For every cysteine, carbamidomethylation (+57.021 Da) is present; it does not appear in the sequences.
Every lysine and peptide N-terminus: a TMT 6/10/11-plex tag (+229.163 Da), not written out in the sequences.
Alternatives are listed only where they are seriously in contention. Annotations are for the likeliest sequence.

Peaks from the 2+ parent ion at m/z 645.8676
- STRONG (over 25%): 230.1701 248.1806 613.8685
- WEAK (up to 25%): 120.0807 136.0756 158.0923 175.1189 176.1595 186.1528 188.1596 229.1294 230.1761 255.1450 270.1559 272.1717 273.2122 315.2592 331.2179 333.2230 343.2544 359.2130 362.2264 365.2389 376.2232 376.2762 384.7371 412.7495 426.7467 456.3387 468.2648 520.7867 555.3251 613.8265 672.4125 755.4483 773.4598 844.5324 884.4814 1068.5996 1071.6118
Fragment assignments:
mz,ion
175.1189,y1 +R
272.1717,y2 +P
343.2544,b1 +L
456.3387,b2 +L
672.4125,b4 +SE
773.4598,b5 +T
158.0923,y1-17
255.1450,y2-17
555.3251,y5-64
884.4814,y8-64
755.4483,b5-18
315.2592,a1
613.8685,p-64^2
230.1701,cleaved tag
Proposed peptide: LLSETVM[+15.9949]PR (almost certain)
PTMs: oxidation on M7 | Chemical formula: C53[13C]4H100N13[15N]O17S | Theoretical neutral mass: 1289.7216 Da | Precursor error: -0.7 ppm | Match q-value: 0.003 | Neutral mass: 1289.721 Da | Stretches of unproven order: S3-E4, V6-M7

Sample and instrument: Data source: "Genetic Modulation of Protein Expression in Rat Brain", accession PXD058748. The sample was prepared from Rattus norvegicus. The sample: material: whole brain. Digestion: trypsin. The spectra come from Orbitrap Fusion, and fragmentation was by HCD.